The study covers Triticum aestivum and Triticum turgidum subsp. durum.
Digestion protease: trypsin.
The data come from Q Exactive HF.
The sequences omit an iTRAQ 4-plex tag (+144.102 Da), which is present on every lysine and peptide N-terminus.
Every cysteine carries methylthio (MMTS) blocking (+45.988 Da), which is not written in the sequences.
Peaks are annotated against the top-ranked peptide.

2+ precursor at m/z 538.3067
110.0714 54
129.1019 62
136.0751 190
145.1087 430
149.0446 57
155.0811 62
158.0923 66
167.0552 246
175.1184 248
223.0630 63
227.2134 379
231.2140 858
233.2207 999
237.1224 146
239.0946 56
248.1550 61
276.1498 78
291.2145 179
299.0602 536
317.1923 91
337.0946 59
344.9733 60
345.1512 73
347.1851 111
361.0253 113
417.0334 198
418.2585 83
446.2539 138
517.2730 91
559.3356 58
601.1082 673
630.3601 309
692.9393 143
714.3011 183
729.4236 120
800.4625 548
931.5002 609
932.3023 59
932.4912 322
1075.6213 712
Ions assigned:
y1: 175.1184
y3: 317.1923
y5: 517.2730
y6: 630.3601
y7: 729.4236
y8: 800.4625
b1: 276.1498
b2: 347.1851
b3: 446.2539
b4: 559.3356
y1-NH3: 158.0923
a1: 248.1550
a3: 418.2585
tag ion: 145.1087
Top candidate: MAVLAEAAR [0.99]
Modified residues: only the fixed ones
Theoretical neutral mass: 1074.5977 Da
Order taken from the database: A5-E6